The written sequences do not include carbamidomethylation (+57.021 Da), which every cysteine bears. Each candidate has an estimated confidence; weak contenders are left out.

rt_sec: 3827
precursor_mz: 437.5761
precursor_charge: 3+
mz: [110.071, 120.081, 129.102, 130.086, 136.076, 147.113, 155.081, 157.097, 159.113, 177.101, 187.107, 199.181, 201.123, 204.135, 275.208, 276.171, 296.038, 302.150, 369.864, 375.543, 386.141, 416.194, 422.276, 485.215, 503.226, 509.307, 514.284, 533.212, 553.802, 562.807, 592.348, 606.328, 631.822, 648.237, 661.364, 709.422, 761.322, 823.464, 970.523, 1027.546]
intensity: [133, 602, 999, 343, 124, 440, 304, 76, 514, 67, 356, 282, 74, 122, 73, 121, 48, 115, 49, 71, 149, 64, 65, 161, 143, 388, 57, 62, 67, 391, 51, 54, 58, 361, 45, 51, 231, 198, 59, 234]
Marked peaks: 120.081 -> imm(F) | 129.102 -> y1-H2O | 130.086 -> y1-NH3 | 147.113 -> y1 | 155.081 -> internal PG | 159.113 -> a2 | 187.107 -> b2 | 201.123 -> internal SL | 275.208 -> y2 | 276.171 -> internal FK | 302.150 -> internal PGF | 375.543 -> y10(3+) | 416.194 -> internal PGFN | 422.276 -> y3 | 503.226 -> internal PGFNS | 509.307 -> y4 | 514.284 -> y9(2+) | 553.802 -> y10-H2O(2+) | 562.807 -> y10(2+) | 606.328 -> y11(2+) | 709.422 -> y6 | 823.464 -> y7 | 970.523 -> y8 | 1027.546 -> y9
Ranking:
1. VSPGFNSLSFKK (prob. 0.99)
Modified residues: none | Calculated mass: 1309.7030 Da | Cleavages seen: 10 of 11 | Taxon: Homo sapiens | Residues whose order the peaks leave open: S7-L8

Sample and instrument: The sample derives from Homo sapiens. Sample conditions: method: Q Exactive, LC-MS/MS. Digest: trypsin. Method used for fragmentation: HCD.